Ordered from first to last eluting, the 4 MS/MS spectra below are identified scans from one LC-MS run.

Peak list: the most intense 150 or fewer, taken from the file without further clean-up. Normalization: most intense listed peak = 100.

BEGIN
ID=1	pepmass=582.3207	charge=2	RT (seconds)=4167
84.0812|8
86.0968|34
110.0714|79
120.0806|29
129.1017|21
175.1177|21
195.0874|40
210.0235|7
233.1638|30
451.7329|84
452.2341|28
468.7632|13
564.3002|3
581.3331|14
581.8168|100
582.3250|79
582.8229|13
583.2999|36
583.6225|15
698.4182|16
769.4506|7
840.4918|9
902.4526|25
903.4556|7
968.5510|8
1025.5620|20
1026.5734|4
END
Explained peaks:
y1 +R: 175.1177
y6: 698.4182
y7 +A: 769.4506
y8 +A: 840.4918
y9 +Q: 968.5510
y10 +G: 1025.5620
b2 +HG: 195.0874
p^2: 581.8168
imm. L/I: 86.0968
imm. H: 110.0714
y10 iso1: 1026.5734
Proposed peptides: {"HGQAAPIEALR isolated at M+1": "very high"}
Molecular formula: C50H83N17O15 | Backbone bonds with an ion: 6 of 10 | Source protein: Glucans biosynthesis glucosyltransferase H (opgH, Q88D04) | Residues: 770-780 | Protein's organism: Pseudomonas putida

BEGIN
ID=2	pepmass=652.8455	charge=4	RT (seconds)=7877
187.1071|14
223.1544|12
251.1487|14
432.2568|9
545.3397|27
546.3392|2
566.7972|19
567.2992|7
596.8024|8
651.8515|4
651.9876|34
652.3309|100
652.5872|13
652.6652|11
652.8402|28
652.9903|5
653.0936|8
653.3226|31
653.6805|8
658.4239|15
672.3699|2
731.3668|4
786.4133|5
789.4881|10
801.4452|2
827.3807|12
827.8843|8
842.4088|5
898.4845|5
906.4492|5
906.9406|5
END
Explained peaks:
y4: 432.2568
y5 +L: 545.3397
y6 +L: 658.4239
b2 +HL: 251.1487
b14^2: 842.4088
b15^2 +Q: 906.4492
a2: 223.1544
y5 iso1: 546.3392
Proposed peptides: {"HLEVNPHLNHTYVEQHLLGISR isolated at M+2": "high"}
Molecular formula: C116H180N36O33 | Backbone bonds with an ion: 6 of 21 | Source protein: Signal transduction protein (PP_5311, Q88C72) | Residues: 346-367 | Protein's organism: Pseudomonas putida

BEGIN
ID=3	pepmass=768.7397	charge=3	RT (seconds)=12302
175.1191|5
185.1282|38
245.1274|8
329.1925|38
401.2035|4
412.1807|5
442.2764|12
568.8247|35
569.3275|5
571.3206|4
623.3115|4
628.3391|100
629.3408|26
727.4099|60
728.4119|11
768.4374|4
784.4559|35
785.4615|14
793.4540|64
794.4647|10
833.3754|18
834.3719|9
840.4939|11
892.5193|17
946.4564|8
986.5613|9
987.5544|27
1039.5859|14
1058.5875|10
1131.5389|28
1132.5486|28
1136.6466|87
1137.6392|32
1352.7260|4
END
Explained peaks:
y1 +R: 175.1191
y3 +PG: 329.1925
y4 +I: 442.2764
y5 +E: 571.3206
y6 +G: 628.3391
y7 +V: 727.4099
y8 +L: 840.4939
y9 +F: 987.5544
y10 +A: 1058.5875
internal-PQAD: 412.1807
y6 iso1: 629.3408
y7 iso1: 728.4119
Proposed peptides: {"AVSYLTPQADQAAFLVGEIPGR isolated at M+1": "high"}
Molecular formula: C104H163N27O32 | Backbone bonds with an ion: 9 of 21 | Source protein: Uncharacterized protein (PP_1246, Q88NG3) | Residues: 300-321 | Protein's organism: Pseudomonas putida

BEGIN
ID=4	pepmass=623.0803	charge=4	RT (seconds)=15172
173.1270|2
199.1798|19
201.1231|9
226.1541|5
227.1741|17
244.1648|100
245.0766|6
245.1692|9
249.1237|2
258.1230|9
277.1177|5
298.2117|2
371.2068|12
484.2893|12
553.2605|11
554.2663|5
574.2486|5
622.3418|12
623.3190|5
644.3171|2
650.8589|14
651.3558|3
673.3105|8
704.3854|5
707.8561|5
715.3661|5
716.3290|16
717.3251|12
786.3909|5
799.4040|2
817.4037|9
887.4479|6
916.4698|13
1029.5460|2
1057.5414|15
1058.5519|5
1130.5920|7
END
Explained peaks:
y2 +PK: 244.1648
y7: 817.4037
y8 +V: 916.4698
y9 +L: 1029.5460
y10 +T: 1130.5920
y12^2 +GL: 650.8589
y13^2 +E: 715.3661
b2 +IL: 227.1741
b3 +A: 298.2117
b4 +W: 484.2893
y2-H2O: 226.1541
a2: 199.1798
internal-DE: 245.0766
internal-EF-CO: 249.1237
internal-AW: 258.1230
internal-EF: 277.1177
internal-LAW: 371.2068
y2 iso1: 245.1692
y12^2 iso1: 651.3558
Proposed peptides: {"ILAWLADEFEGLTLVDTNKDPK isolated at M+1": "high"}
Molecular formula: C114H178N26O36 | Backbone bonds with an ion: 10 of 21 | Source protein: Ribonuclease 3 (rnc, Q88MY5) | Residues: 135-156 | Protein's organism: Pseudomonas putida

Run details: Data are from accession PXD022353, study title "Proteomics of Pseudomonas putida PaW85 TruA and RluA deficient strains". Sample species: Pseudomonas putida KT2440. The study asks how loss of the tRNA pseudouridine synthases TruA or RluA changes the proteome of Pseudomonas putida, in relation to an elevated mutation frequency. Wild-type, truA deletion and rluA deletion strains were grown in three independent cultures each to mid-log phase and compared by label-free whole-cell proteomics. Sample conditions: strain: PaW85 (KT2440 isogenic); material: whole cells; genotype: rluA deletion; medium: M9 glucose + casamino acids; time: mid-log phase. Digestion of the proteins employed trypsin. Acquisition instrument: LTQ Orbitrap XL.